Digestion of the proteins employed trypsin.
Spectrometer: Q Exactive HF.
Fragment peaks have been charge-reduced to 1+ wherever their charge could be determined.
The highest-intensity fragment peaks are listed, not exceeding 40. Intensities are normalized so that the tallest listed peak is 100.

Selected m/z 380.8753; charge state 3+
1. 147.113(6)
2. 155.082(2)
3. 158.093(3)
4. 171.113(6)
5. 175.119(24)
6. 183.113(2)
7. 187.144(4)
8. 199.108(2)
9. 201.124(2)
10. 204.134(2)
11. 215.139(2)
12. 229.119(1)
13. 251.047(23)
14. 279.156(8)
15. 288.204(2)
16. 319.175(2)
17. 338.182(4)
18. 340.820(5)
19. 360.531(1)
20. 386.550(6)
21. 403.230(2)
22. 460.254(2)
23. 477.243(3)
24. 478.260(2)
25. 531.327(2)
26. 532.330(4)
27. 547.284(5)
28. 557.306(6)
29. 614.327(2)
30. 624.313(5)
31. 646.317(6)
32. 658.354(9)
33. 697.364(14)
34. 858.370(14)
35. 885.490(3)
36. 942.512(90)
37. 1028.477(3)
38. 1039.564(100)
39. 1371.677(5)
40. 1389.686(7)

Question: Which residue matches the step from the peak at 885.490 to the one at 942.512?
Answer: With a residue mass of 57.021, glycine (G) matches the gap of 57.022.

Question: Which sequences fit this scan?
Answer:
  TPGARPSALDR | 99%

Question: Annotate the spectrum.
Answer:
y10	1039.564
y9	942.512
y1	175.119
y6	658.354
a2	171.113
y8	885.490
y1-NH3	158.093
int LD-CO	201.124
y3	403.230
b2	199.108
int PG	155.082
int LD	229.119